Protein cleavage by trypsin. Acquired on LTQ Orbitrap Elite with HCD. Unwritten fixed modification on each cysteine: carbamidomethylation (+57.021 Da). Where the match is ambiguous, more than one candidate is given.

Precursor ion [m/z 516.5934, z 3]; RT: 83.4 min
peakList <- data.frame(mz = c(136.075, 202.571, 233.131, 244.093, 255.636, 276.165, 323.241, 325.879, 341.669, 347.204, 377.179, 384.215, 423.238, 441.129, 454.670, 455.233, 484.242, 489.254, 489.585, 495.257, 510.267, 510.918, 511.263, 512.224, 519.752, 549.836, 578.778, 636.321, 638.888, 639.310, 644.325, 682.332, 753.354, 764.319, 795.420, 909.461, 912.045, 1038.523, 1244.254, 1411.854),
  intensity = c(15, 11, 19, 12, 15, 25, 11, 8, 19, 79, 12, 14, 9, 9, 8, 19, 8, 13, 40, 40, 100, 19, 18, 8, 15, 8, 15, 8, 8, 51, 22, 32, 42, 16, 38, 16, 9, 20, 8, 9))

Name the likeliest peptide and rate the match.
M[+15.9949]LNHLGLNEYATR
Estimated probability: 99%

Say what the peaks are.
276.165 y2
347.204 y3
510.267 y4
255.636 y4(2+)
639.310 y5
753.354 y6
377.179 y6(2+)
644.325 y11(2+)
512.224 b4
682.332 b6
341.669 b6(2+)
795.420 b7
909.461 b8
455.233 b8(2+)
519.752 b9(2+)
233.131 a2
495.257 parent-CH4SO(3+)
510.918 parent-NH3(3+)
244.093 internal NE
136.075 imm(Y)

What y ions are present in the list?
y2, y3, y4, y5, y6 and y11.